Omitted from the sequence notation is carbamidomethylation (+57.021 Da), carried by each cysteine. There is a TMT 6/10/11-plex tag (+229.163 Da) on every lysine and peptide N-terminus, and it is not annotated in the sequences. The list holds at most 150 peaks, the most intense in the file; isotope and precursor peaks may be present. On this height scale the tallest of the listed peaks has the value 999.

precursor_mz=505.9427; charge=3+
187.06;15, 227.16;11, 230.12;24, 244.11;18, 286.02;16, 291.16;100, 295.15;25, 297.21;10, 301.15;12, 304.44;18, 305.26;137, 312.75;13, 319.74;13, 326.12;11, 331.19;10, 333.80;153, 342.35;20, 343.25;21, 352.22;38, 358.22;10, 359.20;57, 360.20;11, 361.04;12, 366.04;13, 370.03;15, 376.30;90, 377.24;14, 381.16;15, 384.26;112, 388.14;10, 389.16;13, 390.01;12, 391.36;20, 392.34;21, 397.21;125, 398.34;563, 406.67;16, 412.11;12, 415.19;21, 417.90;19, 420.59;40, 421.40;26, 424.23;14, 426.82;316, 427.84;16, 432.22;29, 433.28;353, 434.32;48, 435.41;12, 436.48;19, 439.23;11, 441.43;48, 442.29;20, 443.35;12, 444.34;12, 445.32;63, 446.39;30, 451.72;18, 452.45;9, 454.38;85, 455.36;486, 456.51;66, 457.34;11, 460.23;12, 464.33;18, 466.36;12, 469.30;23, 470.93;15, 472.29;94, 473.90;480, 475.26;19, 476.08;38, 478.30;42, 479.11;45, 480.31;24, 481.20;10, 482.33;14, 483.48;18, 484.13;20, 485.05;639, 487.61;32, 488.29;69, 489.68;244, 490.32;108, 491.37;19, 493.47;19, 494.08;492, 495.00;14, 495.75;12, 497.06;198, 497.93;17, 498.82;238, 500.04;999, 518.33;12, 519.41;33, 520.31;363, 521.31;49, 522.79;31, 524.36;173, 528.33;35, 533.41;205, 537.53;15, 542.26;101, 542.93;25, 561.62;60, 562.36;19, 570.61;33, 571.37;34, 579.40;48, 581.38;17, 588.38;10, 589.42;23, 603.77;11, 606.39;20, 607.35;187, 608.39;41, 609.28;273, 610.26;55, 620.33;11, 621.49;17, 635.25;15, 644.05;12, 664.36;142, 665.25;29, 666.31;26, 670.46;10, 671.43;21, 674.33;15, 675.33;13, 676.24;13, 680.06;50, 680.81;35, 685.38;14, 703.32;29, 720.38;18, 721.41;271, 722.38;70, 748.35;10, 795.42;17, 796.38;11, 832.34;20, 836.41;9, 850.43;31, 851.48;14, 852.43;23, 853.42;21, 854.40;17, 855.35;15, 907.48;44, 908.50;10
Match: ELHGEGGSSGK, probability 99%
Precursor mass error: -2.1 ppm; Explained intensity: 55%; Termini: one end was not made by the enzyme
Peak identities: 376.30 (y1+) | 433.28 (y2+) | 520.31 (y3+) | 607.35 (y4+) | 664.36 (y5+) | 721.41 (y6+) | 850.43 (y7+) | 907.48 (y8+) | 454.38 (y8++) | 522.79 (y9++) | 579.40 (y10++) | 472.29 (b2+) | 609.28 (b3+) | 305.26 (b3++) | 333.80 (b4++) | 398.34 (b5++) | 852.43 (b6+) | 426.82 (b6++) | 455.36 (b7++) | 498.82 (b8++) | 542.26 (b9++) | 489.68 (b8-H2O++) | 533.41 (b9-H2O++) | 500.04 (precursor-H2O+++) | 377.24 (y1+ M+1) | 434.32 (y2+ M+1) | 521.31 (y3+ M+1) | 608.39 (y4+ M+1) | 610.26 (b3+ M+1) | 665.25 (y5+ M+1) | 722.38 (y6+ M+1) | 851.48 (y7+ M+1) | 908.50 (y8+ M+1)

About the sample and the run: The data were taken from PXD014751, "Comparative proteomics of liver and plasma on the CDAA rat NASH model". The sample is from Rattus norvegicus. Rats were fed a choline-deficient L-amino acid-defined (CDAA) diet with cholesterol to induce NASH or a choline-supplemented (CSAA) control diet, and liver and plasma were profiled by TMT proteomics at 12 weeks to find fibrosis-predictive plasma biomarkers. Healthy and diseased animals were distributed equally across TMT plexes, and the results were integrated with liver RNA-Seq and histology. Conditions of this sample: strain: Han Wistar (RjHan:WI); time: 12 weeks on diet; diet: CDAA and CSAA animals mixed in one TMT plex. For digestion, trypsin was used. MS2 spectra: CID, acquired on Orbitrap Fusion Lumos. Fragment masses are of low resolution, good to about 0.5 m/z.